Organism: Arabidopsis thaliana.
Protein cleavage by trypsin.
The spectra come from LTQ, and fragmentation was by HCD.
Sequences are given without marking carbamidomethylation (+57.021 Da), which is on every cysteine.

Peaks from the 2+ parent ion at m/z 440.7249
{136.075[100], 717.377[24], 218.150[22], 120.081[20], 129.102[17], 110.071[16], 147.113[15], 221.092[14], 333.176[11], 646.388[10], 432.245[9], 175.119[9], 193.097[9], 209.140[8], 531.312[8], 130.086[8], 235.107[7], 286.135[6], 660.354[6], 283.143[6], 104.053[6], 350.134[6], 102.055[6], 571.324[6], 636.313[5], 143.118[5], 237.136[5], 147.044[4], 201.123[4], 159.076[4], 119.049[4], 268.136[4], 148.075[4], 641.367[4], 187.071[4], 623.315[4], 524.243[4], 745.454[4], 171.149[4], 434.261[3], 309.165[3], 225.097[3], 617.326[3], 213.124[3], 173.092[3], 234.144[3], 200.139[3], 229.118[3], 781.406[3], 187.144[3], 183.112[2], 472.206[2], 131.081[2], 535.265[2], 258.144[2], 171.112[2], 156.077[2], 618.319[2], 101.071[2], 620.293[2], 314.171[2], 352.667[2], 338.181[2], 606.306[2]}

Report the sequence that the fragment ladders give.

Precursor: m/z 440.7249; charge: 2+; neutral mass: 879.435 Da.

From the C-terminus, the y series, with water plus one proton (19.018) as its origin:
y1 147.113: +128.095 = K
y2 218.150: +71.037 = A
y3 333.176: +115.026 = D
y4 432.245: +99.069 = V
y5 531.312: +99.067 = V
y6 660.354: +129.042 = E
y7 717.377: +57.023 = G
From the last y ion up to MH+: 163.07 = Y

Starting from a proton (1.007), the b series reads from the N-terminus:
b2 221.092: +220.085 = a mass that would fit G + Y
b3 350.134: +129.042 = E

Peptide: YGEVVDAK | calculated mass: 879.434 Da.

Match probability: 0.99
Peak assignments:
Imm-E	102.055
y1-H2O	129.102
y1-NH3	130.086
Imm-Y	136.075
y1	147.113
int. GE-CO	159.076
int. GE	187.071
a2	193.097
y2-H2O	200.139
y2-NH3	201.123
y2	218.150
b2	221.092
int. EV	229.118
int. VVD	314.171
y3	333.176
b3	350.134
y4	432.245
y5	531.312
y6	660.354
y7	717.377